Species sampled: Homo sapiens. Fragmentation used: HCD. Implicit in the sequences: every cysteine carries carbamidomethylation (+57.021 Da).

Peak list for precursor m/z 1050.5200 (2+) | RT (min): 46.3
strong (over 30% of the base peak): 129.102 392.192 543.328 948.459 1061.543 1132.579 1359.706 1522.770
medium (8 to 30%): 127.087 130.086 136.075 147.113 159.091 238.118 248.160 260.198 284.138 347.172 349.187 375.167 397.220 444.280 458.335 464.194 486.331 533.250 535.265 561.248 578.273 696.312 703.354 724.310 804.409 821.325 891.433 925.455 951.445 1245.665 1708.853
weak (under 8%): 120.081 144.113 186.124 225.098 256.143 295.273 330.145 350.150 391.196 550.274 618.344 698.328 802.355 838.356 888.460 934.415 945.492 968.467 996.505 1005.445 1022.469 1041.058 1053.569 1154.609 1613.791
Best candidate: (carb)-YGKWYNLAIGSTCPWLK
Probability correct: 95%
Modifications: carbamylation on the N-terminus | Chemical formula: C99H142N24O25S | Calculated monoisotopic mass: 2099.0299 Da | Precursor mass error: -2.1 ppm | Intensity explained: 74% | Cleavages seen: 13 of 16
Fragment matches:
y1-H2O 129.102
y1-NH3 130.086
imm(Y) 136.075
y1 147.113
imm(W) 159.091
internal GK 186.124
internal PW-CO 256.143
y2 260.198
internal PW 284.138
internal WY 350.150
b3-NH3 375.167
internal YNL 391.196
b3 392.192
internal PWL 397.220
internal WYN 464.194
internal GKWY 535.265
y4 543.328
a4 550.274
b4-NH3 561.248
b4 578.273
y5 703.354
b5-NH3 724.310
y6 804.409
b6-NH3 838.356
y7 891.433
y8 948.459
b7 968.467
b8-NH3 1022.469
y9 1061.543
y10 1132.579
y11 1245.665
y12 1359.706
y13 1522.770
y14 1708.853